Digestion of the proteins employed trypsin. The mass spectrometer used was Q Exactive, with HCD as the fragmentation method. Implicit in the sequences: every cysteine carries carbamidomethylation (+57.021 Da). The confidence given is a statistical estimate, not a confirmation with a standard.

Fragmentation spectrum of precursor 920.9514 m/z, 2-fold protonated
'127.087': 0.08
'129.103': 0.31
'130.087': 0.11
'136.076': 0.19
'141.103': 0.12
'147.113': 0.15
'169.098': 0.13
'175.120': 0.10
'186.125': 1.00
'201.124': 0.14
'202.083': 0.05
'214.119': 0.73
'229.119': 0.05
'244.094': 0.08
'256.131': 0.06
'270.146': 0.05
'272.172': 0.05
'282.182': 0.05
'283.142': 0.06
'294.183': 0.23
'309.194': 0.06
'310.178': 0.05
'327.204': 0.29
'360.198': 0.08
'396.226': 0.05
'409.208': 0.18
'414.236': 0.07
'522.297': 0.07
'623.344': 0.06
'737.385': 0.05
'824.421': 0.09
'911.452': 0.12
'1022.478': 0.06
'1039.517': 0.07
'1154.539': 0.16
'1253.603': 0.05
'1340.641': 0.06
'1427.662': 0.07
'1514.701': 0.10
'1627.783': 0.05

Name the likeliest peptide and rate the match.
NVLSSSVDQSSNTIDFK
Certainty: very strong
Competing matches: none in contention

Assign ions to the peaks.
y1-H2O: 129.103
y1-NH3: 130.087
y1: 147.113
a2: 186.125
int. LS: 201.124
int. SN: 202.083
b2: 214.119
int. ID: 229.119
int. DQ: 244.094
y2: 294.183
b3-H2O: 309.194
b3-NH3: 310.178
b3: 327.204
b4-H2O: 396.226
y3: 409.208
b4: 414.236
y4: 522.297
y5: 623.344
y6: 737.385
y7: 824.421
y8: 911.452
y9-NH3: 1022.478
y9: 1039.517
y10: 1154.539
y11: 1253.603
y12: 1340.641
y13: 1427.662
y14: 1514.701
y15: 1627.783

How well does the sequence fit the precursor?
Referenced to the computed m/z of 920.9498, the error is +1.7 ppm.